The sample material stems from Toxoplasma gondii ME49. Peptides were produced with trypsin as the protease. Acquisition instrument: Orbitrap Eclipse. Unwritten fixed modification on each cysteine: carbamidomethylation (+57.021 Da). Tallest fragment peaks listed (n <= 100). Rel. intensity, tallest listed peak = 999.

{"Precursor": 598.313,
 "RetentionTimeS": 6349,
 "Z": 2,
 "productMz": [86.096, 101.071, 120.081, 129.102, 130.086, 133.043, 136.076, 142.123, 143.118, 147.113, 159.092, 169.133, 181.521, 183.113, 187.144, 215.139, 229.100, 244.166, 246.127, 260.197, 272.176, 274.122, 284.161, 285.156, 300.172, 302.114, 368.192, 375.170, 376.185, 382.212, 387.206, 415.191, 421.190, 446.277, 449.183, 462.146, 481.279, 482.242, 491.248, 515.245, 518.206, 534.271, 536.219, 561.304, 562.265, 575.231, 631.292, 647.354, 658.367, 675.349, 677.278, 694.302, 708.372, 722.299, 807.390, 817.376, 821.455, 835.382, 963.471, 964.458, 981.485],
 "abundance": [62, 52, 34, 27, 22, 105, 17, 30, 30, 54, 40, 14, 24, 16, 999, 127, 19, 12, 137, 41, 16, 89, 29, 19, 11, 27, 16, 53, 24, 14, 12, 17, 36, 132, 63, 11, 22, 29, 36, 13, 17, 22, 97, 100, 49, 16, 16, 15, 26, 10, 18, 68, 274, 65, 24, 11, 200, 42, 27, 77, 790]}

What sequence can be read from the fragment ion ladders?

The 2+ precursor ion, m/z 598.313, has neutral mass 1194.611 Da.

y ions read from the C-terminal end; the starting point is water plus a proton (19.018):
y1 147.113: +128.095 = K
y2 260.197: +113.084 = L/I
y3 446.277: +186.080 = W
y4 561.304: +115.027 = D
y5 708.372: +147.068 = F
y6 821.455: +113.083 = L/I
y7 981.485: +160.030 = C(+57.02)
Interval from the last y ion to the full peptide (MH+): 214.13 = possibly L/I + T (order not shown)

For the b series, read from the N-terminus and start from a proton (1.007):
b2 215.139: +214.132 = possibly L/I + T (order not shown)
b3 375.170: +160.031 = C(+57.02)

The steps fix [214.132]CLFDWLK, where a mass stands for residues that they leave open. L is written for L/I.

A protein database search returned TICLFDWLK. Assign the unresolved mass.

214.132 Da is TI, whose residues add up to 214.132.
The whole peptide comes to 1194.611 Da, against 1194.611 measured.

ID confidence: near certain, 99%
Matched peaks:
- 187.144: a_2
- 981.485: y_7
- 708.372: y_5
- 821.455: y_6
- 246.127: int. IC-CO
- 446.277: y_3
- 215.139: b_2
- 133.043: immonium C(cam)
- 561.304: y_4
- 536.219: int. CLFD
- 274.122: int. IC
- 964.458: y_7-NH3
- 449.183: int. FDW
- 86.096: immonium L/I
- 147.113: y_1
- 375.170: b_3
- 562.265: int. LFDW
- 260.197: y_2
- 159.092: immonium W
- 421.190: int. CLF
- 491.248: y_7 2+
- 120.081: immonium F
- 482.242: y_7-H2O 2+
- 963.471: y_7-H2O
- 302.114: int. DW
- 129.102: y_1-H2O
- 376.185: int. LFD
- 130.086: y_1-NH3
- 272.176: int. WL-CO
- 387.206: int. ICL
- 300.172: int. WL